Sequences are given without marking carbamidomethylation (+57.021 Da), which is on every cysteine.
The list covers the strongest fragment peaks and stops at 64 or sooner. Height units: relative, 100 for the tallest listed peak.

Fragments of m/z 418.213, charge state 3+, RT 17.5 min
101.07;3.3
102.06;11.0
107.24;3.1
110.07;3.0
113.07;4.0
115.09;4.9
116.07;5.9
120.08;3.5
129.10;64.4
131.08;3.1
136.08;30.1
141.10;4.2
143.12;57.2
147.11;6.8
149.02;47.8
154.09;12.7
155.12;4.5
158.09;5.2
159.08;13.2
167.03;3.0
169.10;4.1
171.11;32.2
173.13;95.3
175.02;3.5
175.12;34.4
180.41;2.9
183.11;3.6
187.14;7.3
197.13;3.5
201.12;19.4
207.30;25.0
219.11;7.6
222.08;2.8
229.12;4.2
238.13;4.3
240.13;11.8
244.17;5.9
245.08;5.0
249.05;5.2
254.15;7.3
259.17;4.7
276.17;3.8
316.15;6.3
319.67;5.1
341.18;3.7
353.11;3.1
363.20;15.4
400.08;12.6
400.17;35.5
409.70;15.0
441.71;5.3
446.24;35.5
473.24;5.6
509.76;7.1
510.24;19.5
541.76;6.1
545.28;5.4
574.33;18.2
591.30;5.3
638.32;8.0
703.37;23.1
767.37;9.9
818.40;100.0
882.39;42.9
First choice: VASIDEKM(+15.99)STR [very strong, 99%]
Elemental formula: C50H89N15O20S; Theoretical neutral mass: 1251.6129 Da; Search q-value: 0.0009; Protein: 5-methyltetrahydropteroyltriglutamate--homocysteine methyltransferase (MET6, P05694); Residues whose order the peaks leave open: V1-A2, S3-I4
Ions assigned: 818.40: y(7)-CH4SO | 143.12: a(2) | 882.39: y(7) | 446.24: y(4)-CH4SO | 175.12: y(1) | 171.11: b(2) | 703.37: y(6)-CH4SO | 510.24: y(4) | 574.33: y(5)-CH4SO | 363.20: y(3) | 409.70: y(7)-CH4SO++ | 240.13: b(3)-H2O | 102.06: imm. E | 767.37: y(6) | 638.32: y(5) | 509.76: y(9)-CH4SO++ | 316.15: SID internal | 541.76: y(9)++ | 441.71: y(7)++ | 158.09: y(1)-NH3 | 319.67: y(5)++ | 276.17: y(2)

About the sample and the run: Material from Saccharomyces cerevisiae was analysed. Freezer-mill lysis, anti-MYC immunoprecipitation on protein G Sepharose, SDS-PAGE whole-lane excision, in-gel trypsin digestion; C18 nanoLC (56-min gradient) on Q Exactive HF, top-15 data-dependent HCD. Sample details: strain: S288C (BY4741); material: cells; extract: anti-MYC immunoprecipitate. Proteins were proteolysed with trypsin. The mass spectrometer was Q Exactive HF.